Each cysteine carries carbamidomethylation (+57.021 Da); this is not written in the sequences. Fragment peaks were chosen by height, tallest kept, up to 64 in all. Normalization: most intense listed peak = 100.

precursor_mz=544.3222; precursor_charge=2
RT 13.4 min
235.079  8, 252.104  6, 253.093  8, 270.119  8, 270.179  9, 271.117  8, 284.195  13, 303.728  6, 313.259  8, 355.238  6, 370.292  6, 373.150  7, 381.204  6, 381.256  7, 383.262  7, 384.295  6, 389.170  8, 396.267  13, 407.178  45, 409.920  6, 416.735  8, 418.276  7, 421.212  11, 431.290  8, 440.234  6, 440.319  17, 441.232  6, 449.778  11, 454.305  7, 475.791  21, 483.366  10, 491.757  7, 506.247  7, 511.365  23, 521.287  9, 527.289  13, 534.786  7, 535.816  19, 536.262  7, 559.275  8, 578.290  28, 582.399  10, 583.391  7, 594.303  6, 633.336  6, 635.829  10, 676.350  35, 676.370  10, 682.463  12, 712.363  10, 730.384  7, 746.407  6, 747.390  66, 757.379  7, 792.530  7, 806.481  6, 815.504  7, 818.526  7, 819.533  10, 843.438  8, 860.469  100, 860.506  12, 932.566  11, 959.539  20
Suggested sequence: KVLAVAVHNH
ID confidence: 99%
Formula: C49H82N16O12
Calculated mass: 1086.6298 Da
Precursor error: +0.0 ppm
Explained intensity: 52%
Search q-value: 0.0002
Source protein: ATP-dependent Clp protease ATP-binding subunit ClpX (clpX, B8GX14)
Protein's organism: Caulobacter vibrioides
Precursor neutral mass: 1086.630 Da
Specificity: one end was not made by the enzyme
Order not fixed by the main ion series: none
Peak labels: y2-NH3 (253.093) | y2 (270.119) | int. VAV (270.179) | int. VLA (284.195) | a3 (313.259) | int. VLAV (383.262) | y3-H2O (389.170) | y3 (407.178) | a5 (483.366) | y4 (506.247) | b5 (511.365) | parent-NH3(2+) (535.816) | b6 (582.399) | y6 (676.350) | y7 (747.390) | b8 (818.526) | y8-NH3 (843.438) | y8 (860.469) | b9 (932.566) | y9 (959.539)

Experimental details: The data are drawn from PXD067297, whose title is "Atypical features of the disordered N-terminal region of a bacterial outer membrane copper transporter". Sample organism: Caulobacter vibrioides NA1000. Sample details: strain: NA1000; medium: PYE. Proteolytic enzyme: trypsin. What were the spectra measured on? timsTOF Pro.